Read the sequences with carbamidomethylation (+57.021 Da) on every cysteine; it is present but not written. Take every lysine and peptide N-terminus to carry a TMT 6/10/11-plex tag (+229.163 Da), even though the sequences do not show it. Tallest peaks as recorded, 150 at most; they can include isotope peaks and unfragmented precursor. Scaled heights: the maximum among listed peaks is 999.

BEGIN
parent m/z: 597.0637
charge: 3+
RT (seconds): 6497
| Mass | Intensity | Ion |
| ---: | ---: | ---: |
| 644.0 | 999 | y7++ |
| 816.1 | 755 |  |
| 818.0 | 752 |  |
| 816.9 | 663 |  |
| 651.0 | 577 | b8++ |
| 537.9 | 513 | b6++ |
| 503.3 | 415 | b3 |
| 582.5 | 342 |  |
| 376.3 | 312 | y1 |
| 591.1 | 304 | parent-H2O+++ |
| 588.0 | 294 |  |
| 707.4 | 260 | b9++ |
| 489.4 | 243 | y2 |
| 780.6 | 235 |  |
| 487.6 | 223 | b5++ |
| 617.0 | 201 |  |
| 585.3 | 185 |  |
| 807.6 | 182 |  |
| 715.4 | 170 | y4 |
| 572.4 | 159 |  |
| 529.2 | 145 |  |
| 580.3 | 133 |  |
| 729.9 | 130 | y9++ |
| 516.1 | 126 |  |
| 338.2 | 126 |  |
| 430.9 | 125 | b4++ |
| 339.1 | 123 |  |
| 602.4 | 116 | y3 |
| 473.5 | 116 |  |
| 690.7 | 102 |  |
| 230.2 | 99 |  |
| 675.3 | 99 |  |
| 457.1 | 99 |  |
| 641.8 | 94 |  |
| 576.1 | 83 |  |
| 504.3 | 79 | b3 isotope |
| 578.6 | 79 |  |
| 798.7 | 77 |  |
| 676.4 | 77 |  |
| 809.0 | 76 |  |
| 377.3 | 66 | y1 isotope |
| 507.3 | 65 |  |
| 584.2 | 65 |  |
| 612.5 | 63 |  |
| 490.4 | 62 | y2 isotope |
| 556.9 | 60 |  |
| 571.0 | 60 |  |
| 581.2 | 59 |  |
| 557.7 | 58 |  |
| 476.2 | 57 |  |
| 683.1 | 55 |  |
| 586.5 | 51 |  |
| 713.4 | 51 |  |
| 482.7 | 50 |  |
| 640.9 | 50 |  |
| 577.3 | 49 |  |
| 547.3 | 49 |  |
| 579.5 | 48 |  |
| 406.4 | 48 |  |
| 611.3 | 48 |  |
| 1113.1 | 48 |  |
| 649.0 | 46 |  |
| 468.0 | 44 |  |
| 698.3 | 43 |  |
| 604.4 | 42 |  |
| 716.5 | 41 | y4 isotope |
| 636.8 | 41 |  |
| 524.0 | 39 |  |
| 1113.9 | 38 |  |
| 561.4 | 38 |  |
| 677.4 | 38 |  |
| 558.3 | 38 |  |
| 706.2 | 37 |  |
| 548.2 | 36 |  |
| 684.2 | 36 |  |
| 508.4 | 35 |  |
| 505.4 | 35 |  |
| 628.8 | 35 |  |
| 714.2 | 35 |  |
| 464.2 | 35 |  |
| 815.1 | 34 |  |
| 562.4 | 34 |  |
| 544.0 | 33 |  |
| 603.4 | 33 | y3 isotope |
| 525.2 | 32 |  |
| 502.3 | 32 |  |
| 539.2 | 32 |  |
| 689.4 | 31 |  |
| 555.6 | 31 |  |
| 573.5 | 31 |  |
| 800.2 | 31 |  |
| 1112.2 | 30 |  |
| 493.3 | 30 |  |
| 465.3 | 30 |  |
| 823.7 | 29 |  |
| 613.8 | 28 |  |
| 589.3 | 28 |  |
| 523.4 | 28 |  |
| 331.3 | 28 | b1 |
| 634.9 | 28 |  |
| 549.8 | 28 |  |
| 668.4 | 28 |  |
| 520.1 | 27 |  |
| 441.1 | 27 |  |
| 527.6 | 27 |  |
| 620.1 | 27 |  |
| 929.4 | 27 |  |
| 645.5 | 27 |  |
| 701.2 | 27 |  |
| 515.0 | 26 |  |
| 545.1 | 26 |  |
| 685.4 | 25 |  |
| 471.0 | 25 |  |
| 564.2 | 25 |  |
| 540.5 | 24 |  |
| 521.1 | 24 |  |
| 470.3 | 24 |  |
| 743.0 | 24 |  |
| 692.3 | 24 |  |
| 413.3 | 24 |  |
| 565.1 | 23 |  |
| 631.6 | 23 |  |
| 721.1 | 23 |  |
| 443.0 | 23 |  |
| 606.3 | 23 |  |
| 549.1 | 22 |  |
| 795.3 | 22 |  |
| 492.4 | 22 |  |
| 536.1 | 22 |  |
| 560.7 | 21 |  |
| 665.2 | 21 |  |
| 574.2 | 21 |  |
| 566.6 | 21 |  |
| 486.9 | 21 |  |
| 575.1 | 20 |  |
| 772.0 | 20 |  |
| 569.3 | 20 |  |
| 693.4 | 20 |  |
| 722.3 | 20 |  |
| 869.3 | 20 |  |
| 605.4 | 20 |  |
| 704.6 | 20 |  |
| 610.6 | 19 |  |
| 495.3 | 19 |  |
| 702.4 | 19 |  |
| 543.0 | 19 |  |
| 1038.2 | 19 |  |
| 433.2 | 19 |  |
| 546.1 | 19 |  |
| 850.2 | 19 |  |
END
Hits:
1. TGDKLTILIK | 99%
PTMs: only the fixed ones
Explained intensity: 35%
Backbone bonds with an ion: 8 of 9
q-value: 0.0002
Protein match: TELO2-interacting protein 1 homolog (TTI1, O43156)
Residues: 283-292
Taxon: Homo sapiens
Residues whose order the peaks leave open: G2-D3

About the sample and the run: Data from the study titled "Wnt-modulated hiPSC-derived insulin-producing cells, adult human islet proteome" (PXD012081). The sample was prepared from Homo sapiens. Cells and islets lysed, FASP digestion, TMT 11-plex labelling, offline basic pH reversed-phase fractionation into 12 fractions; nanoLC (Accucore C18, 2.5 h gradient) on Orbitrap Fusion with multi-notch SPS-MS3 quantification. The sample: run type: fraction series; material: hiPSC-derived pancreatic endocrine cells and adult pancreatic islets (mixed in TMT pool); extract: basic pH reversed-phase peptide fraction. Digestion: trypsin. Fragment spectra were generated by CID and measured on Orbitrap Fusion. Expect fragment mass errors of up to 0.5 m/z.